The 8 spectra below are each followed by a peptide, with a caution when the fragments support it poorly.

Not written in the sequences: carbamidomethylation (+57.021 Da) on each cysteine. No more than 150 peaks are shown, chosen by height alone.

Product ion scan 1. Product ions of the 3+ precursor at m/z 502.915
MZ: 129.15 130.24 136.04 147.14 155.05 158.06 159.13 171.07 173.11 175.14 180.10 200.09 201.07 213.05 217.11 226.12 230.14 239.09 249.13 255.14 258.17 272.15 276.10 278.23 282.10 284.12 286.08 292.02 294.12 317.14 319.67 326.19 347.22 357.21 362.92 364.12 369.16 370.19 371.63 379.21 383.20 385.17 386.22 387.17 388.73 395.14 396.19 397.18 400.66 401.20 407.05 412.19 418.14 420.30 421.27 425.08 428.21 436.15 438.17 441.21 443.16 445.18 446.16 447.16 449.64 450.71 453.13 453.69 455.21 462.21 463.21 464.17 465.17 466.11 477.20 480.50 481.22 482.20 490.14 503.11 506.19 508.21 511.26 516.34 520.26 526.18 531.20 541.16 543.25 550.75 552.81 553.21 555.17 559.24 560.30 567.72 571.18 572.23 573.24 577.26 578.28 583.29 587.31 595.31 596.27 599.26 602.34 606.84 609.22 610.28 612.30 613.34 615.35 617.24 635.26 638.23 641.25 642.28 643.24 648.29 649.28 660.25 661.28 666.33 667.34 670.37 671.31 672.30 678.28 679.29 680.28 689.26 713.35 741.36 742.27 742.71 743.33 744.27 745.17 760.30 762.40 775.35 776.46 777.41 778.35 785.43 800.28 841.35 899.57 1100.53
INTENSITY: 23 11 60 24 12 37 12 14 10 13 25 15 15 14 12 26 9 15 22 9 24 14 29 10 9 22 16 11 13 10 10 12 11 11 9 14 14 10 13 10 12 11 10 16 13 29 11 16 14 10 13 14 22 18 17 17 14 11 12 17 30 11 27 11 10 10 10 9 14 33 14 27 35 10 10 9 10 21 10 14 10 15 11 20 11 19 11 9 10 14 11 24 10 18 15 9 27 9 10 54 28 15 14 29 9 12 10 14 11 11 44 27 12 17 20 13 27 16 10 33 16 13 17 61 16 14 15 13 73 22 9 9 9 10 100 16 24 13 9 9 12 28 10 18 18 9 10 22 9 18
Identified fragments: {"147.14": "y1 +K", "526.18": "y4 +MTM[Oxidation]", "641.25": "y5 +D", "742.27": "y6 +T", "841.35": "y7 +V", "482.20": "b5", "595.31": "b6 +I", "666.33": "b7 +A", "383.20": "b8++ +V", "508.21": "y4-H2O", "464.17": "b5-H2O", "577.26": "b6-H2O", "648.29": "b7-H2O", "276.10": "b3-H2O or y2-H2O", "294.12": "y2 or b3", "395.14": "y3 or b4", "596.27": "b6 M+1", "649.28": "b7-H2O M+1", "667.34": "b7 M+1"}
Peptide call: GVHTSIAVTDMTM[Oxidation]K (tentative); alternatively GVHTSIAVTDM[Oxidation]TMK (tentative)
Measured neutral mass: 1505.723 Da

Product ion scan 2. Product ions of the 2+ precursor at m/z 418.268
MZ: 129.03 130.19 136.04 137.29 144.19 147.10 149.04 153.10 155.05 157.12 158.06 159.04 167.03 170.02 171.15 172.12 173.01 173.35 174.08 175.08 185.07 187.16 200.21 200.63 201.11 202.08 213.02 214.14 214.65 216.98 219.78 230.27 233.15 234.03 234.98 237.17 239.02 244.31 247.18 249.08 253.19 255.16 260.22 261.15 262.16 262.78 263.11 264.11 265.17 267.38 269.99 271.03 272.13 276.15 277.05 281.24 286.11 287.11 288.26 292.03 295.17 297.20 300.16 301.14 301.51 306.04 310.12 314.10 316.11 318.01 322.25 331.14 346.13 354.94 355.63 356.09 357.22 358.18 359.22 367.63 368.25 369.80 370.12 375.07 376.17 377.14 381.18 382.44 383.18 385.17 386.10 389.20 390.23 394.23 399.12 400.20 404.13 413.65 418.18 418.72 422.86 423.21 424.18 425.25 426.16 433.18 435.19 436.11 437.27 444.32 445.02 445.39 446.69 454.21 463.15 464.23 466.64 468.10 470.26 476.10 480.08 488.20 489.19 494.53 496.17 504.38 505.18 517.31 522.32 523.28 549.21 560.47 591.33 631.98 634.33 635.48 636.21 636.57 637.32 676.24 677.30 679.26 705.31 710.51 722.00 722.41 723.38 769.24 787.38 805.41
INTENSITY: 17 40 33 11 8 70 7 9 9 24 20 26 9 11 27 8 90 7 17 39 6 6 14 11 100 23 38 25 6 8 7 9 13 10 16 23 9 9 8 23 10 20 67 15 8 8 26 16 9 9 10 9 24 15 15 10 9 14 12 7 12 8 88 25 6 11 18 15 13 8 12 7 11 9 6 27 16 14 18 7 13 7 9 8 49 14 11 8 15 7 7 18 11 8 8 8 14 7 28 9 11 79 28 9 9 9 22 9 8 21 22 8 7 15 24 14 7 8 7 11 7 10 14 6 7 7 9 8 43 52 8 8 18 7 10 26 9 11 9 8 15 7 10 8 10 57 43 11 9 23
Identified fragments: {"147.10": "y1 +K", "260.22": "y2 +L", "423.21": "y3 +Y", "522.32": "y4 +V", "635.48": "y5 +I", "722.41": "y6 +S", "201.11": "b2 +IS", "314.10": "b3 +I", "173.01": "a2", "286.11": "a3", "136.04": "Y immonium", "424.18": "y3 M+1"}
Peptide call: ISIVYLK (confident)
PTMs: none; Molecular formula: C41H70N8O10; Calculated monoisotopic mass: 834.5215 Da; Intensity explained: 24%; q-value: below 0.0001; Measured neutral mass: 834.521 Da

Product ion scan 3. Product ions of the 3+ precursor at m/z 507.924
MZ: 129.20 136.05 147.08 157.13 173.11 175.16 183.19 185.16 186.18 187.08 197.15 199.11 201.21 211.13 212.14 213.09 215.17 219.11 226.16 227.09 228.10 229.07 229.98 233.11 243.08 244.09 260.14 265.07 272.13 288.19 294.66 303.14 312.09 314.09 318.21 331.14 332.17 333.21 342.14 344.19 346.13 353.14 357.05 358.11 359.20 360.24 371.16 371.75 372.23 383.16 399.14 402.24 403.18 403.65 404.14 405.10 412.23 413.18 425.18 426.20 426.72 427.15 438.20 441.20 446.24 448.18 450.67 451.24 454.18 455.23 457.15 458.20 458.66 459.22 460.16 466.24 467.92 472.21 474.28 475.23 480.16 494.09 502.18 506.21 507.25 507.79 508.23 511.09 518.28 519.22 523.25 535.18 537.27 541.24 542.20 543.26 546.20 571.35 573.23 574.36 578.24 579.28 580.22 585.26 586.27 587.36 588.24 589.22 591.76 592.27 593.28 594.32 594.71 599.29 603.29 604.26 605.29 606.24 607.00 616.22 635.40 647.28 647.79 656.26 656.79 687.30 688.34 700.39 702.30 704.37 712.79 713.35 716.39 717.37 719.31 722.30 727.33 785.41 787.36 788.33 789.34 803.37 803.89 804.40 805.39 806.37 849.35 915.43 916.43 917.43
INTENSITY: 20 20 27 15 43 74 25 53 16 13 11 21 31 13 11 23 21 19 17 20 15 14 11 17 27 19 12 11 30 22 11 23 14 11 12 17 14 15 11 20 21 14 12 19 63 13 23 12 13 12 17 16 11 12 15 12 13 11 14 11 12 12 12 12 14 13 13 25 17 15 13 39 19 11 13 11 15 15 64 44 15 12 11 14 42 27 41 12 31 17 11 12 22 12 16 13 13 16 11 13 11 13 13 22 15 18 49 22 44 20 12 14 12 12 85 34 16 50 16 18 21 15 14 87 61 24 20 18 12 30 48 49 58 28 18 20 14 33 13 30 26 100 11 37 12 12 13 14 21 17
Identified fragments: {"175.16": "y1 +R", "288.19": "y2 +L", "359.20": "y3 +A", "474.28": "y4 +D", "603.29": "y5 +E", "716.39": "y6 +L", "803.37": "y7 +S", "402.24": "y7++", "916.43": "y8 +L", "606.24": "b5", "719.31": "b6 +L", "806.37": "b7 +S", "403.65": "b7++", "157.13": "y1-H2O", "227.09": "b2-NH3", "588.24": "b5-H2O", "344.19": "a3", "604.26": "y5 M+1", "717.37": "y6 M+1"}
Peptide call: KDQM[Oxidation]SLSLEDALR (confident)
PTMs: oxidation on M4; Molecular formula: C62H108N18O24S; Calculated monoisotopic mass: 1520.7505 Da; Intensity explained: 23%; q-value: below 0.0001; Measured neutral mass: 1520.750 Da

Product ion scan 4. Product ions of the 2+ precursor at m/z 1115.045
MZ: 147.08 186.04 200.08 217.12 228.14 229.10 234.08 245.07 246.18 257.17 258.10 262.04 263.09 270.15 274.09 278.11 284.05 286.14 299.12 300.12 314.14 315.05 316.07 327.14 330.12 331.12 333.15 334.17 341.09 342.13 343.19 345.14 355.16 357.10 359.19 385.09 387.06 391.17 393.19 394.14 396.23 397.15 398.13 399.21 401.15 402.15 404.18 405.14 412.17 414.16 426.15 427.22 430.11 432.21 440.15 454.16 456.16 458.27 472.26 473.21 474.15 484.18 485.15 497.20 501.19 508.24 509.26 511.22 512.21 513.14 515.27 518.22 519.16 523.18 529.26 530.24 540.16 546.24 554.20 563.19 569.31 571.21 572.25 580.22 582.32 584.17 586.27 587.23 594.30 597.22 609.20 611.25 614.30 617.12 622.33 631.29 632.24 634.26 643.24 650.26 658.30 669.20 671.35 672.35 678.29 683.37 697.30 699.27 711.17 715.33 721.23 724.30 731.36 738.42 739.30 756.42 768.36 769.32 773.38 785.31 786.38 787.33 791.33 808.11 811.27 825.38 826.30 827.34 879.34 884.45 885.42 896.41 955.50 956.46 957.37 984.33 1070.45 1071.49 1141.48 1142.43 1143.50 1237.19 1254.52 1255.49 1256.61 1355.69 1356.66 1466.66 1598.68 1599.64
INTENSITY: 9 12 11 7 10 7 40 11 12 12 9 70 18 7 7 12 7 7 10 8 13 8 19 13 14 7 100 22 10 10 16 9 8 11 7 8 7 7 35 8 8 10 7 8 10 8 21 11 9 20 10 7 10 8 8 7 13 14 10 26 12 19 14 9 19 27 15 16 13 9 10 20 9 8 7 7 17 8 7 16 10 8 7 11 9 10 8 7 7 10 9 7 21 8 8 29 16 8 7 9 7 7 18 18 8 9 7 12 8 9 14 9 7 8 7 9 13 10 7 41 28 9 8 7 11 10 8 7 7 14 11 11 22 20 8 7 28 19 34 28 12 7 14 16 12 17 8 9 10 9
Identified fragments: {"147.08": "y1 +K", "246.18": "y2 +V", "393.19": "y3 +F", "508.24": "y4 +D", "671.35": "y5 +Y", "785.31": "y6 +N", "884.45": "y7 +V", "955.50": "y8 +A", "1070.45": "y9 +D", "1141.48": "y10 +A", "571.21": "y10++", "1254.52": "y11 +L", "1355.69": "y12 +T", "678.29": "y12++", "1598.68": "y14 +DQ", "262.04": "b2 +NF", "333.15": "b3 +A", "404.18": "b4 +A", "518.22": "b5 +N", "631.29": "b6 +I", "228.14": "y2-H2O", "768.36": "y6-NH3", "1466.66": "y13-NH3", "245.07": "b2-NH3", "316.07": "b3-NH3", "387.06": "b4-NH3", "501.19": "b5-NH3", "614.30": "b6-NH3", "234.08": "a2", "394.14": "y3 M+1", "519.16": "b5 M+1", "632.24": "b6 M+1", "1142.43": "y10 M+1", "1356.66": "y12 M+1", "1599.64": "y14 M+1"}
Peptide call: NFAANIDQTLADAVNYDFVK (confident)
PTMs: none; Molecular formula: C100H149N25O33; Calculated monoisotopic mass: 2228.0750 Da; Intensity explained: 39%; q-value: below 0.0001; Measured neutral mass: 2228.075 Da

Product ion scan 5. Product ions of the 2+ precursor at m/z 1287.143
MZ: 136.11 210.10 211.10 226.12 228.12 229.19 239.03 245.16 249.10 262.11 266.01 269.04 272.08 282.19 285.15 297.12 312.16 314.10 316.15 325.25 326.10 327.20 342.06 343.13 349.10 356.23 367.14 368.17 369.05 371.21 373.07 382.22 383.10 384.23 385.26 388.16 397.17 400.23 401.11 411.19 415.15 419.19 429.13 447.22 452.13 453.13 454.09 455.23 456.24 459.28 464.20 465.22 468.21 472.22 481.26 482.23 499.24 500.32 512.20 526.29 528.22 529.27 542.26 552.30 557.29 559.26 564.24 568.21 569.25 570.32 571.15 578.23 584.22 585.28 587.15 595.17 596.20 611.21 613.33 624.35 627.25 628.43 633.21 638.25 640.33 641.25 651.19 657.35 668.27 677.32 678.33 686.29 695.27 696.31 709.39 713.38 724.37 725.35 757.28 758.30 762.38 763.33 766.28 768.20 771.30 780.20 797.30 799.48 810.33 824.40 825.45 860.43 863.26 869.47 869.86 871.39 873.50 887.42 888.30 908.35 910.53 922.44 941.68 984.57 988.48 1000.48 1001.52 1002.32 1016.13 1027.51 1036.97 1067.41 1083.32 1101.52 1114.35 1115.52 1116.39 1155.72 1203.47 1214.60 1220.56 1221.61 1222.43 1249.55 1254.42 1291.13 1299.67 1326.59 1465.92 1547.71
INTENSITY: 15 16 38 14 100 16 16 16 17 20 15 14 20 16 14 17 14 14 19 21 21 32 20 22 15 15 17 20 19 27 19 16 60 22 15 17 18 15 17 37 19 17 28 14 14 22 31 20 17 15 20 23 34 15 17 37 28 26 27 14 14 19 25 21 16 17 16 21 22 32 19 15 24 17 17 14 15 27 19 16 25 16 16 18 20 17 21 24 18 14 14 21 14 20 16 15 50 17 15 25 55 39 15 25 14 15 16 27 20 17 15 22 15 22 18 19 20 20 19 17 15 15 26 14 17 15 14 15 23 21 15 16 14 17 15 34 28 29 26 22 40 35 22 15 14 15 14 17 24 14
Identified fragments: {"762.38": "y6", "1220.56": "y10", "1547.71": "y13 +VEV", "228.12": "b2 +VQ", "327.20": "b3 +V", "384.23": "b4 +G", "499.24": "b5 +D", "316.15": "y3-H2O", "210.10": "b2-H2O", "211.10": "b2-NH3", "367.14": "b4-NH3", "481.26": "b5-H2O", "482.23": "b5-NH3", "709.39": "b7-H2O", "766.28": "b8-H2O", "356.23": "a4", "570.32": "a6", "136.11": "Y immonium", "1221.61": "y10 M+1"}
Peptide call: VQVGDVEGEIVEVPFLTHQYLDS (fairly confident)
PTMs: none; Molecular formula: C116H177N27O39; Calculated monoisotopic mass: 2572.2697 Da; Intensity explained: 18%; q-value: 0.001; Measured neutral mass: 2572.271 Da

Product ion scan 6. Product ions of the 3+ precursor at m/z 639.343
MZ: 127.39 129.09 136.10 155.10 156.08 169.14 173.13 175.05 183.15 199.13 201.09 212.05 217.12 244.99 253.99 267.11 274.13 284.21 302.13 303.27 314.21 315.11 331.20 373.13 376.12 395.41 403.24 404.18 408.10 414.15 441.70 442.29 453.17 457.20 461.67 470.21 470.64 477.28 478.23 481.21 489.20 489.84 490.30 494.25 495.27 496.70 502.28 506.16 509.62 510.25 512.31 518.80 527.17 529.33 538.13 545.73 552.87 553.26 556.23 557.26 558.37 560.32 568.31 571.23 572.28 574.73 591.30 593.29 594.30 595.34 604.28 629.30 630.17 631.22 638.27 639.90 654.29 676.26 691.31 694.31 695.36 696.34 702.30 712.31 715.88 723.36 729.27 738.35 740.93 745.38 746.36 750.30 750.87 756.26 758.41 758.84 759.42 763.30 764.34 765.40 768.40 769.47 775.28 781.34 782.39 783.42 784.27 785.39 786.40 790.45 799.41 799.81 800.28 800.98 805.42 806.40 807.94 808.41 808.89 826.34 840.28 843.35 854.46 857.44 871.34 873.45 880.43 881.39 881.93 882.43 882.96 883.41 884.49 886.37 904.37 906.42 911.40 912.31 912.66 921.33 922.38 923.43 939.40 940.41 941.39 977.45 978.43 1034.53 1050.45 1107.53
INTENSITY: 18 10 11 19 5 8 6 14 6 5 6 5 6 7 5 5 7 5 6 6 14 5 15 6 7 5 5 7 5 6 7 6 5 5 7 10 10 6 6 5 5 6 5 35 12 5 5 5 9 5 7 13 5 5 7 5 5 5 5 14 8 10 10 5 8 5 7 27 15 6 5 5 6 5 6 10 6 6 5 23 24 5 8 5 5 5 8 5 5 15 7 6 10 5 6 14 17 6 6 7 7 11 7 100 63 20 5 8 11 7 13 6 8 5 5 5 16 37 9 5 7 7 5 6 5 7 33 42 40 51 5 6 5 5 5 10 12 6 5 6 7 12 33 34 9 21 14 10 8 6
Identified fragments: {"175.05": "y1 +R", "331.20": "y3 +GV", "494.25": "y4 +Y", "593.29": "y5 +V", "694.31": "y6 +T", "781.34": "y7 +S", "880.43": "y8 +V", "977.45": "y9 +P", "1034.53": "y10 +G", "758.84": "y14++", "808.41": "y15++ +V", "881.39": "y16++ +F", "155.10": "b2 +GP", "302.13": "b3 +F", "557.26": "b5 +VR", "654.29": "b6 +P", "768.40": "b7 +N", "882.43": "b8 +N", "939.40": "b9 +G", "470.21": "b9++", "518.80": "b10++ +P", "568.31": "b11++ +V", "136.10": "Y immonium", "495.27": "y4 M+1", "782.39": "y7 M+1", "978.43": "y9 M+1"}
Peptide call: GPFVRPNNGPVSTVYGVR (confident)
PTMs: none; Molecular formula: C86H134N26O24; Calculated monoisotopic mass: 1915.0064 Da; Intensity explained: 40%; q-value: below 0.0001; Measured neutral mass: 1915.007 Da

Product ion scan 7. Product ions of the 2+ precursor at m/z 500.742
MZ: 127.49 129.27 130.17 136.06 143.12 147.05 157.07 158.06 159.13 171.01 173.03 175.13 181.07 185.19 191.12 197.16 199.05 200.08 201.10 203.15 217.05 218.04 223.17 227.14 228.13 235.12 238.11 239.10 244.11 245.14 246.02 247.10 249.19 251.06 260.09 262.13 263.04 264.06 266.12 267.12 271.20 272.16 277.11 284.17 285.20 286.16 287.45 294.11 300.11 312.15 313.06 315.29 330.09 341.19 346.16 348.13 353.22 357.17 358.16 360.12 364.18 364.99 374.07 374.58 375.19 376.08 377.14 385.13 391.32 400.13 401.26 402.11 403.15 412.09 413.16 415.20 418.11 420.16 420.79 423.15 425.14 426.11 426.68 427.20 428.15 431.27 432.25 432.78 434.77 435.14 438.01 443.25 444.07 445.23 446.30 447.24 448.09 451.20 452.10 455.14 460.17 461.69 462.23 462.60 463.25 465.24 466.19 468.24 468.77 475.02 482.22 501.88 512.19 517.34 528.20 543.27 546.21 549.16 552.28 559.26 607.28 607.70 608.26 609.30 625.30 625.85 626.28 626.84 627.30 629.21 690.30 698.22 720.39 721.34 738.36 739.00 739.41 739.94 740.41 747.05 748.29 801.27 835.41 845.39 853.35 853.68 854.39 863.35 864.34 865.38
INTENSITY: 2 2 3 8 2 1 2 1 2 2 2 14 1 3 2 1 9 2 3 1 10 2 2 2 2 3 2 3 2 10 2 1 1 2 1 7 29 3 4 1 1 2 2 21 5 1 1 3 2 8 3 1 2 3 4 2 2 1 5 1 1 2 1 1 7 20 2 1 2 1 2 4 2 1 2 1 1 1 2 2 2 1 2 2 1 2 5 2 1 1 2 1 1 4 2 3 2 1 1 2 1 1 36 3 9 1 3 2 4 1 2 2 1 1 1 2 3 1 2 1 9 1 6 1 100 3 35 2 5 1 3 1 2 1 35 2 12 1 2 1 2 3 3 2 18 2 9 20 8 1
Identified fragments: {"175.13": "y1 +R", "262.13": "y2 +S", "375.19": "y3 +L", "462.23": "y4 +S", "625.30": "y5 +Y", "738.36": "y6 +I", "853.35": "y7 +D", "263.04": "b2 +M[Oxidation]D", "376.08": "b3 +I", "244.11": "y2-H2O", "445.23": "y4-NH3", "607.28": "y5-H2O", "835.41": "y7-H2O", "235.12": "a2", "348.13": "a3", "245.14": "y2-NH3 or b2-H2O", "136.06": "Y immonium", "377.14": "b3 M+1", "446.30": "y4-NH3 M+1"}
Peptide call: M[Oxidation]DIYSLSR (confident)
PTMs: oxidation on M1; Molecular formula: C42H69N11O15S; Calculated monoisotopic mass: 999.4695 Da; Intensity explained: 45%; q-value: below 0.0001; Measured neutral mass: 999.469 Da

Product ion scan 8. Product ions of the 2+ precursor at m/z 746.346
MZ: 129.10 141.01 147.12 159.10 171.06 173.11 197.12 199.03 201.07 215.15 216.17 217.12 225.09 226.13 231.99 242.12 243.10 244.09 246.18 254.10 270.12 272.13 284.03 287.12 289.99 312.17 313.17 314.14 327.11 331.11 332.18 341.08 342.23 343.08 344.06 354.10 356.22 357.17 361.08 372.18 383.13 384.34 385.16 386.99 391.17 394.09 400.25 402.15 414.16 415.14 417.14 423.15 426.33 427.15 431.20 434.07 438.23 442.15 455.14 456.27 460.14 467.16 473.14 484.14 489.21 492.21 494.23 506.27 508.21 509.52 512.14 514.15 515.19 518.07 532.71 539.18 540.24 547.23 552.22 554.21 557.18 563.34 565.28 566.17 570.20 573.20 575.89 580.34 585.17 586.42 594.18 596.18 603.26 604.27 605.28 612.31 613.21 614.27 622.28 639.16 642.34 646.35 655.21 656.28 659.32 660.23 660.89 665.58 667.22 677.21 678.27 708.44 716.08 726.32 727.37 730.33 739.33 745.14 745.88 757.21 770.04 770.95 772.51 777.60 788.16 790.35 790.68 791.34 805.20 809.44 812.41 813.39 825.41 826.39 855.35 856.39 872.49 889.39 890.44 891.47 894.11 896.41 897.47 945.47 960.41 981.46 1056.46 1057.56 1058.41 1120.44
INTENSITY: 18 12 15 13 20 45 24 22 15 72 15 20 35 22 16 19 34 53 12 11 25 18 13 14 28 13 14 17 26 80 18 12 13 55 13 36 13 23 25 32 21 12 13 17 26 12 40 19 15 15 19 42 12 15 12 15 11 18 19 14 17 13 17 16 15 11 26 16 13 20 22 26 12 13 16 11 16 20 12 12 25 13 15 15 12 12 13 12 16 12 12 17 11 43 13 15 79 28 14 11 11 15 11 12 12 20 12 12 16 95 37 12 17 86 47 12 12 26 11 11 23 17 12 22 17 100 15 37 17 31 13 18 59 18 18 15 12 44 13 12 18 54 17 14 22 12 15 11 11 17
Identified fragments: {"147.12": "y1 +K", "244.09": "y2 +P", "391.17": "y3 +M[Oxidation]", "506.27": "y4 +D", "677.21": "y6 +GN", "790.35": "y7 +L", "889.39": "y8 +V", "960.41": "y9 +A", "1120.44": "y10 +C", "243.10": "b2 +EL", "372.18": "b3 +E", "603.26": "b5 +CA", "129.10": "y1-H2O", "489.21": "y4-NH3", "225.09": "b2-H2O", "354.10": "b3-H2O", "514.15": "b4-H2O", "585.17": "b5-H2O", "215.15": "a2", "678.27": "y6 M+1", "890.44": "y8 M+1"}
Peptide call: ELECAVLGNDM[Oxidation]PK (confident)
PTMs: oxidation on M11; Molecular formula: C61H102N16O23S2; Calculated monoisotopic mass: 1490.6745 Da; Intensity explained: 23%; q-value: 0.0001; Measured neutral mass: 1490.677 Da

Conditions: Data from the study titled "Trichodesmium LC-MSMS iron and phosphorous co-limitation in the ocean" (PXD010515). Derived from Trichodesmium erythraeum IMS101. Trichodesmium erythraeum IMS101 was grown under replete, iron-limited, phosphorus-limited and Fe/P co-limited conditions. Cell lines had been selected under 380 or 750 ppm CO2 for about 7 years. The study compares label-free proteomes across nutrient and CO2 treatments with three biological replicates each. Recorded for this sample: strain: IMS101. Enzymatic digestion was performed using trypsin. Recorded on Orbitrap Fusion. Fragment masses are of low resolution, good to about 0.5 m/z.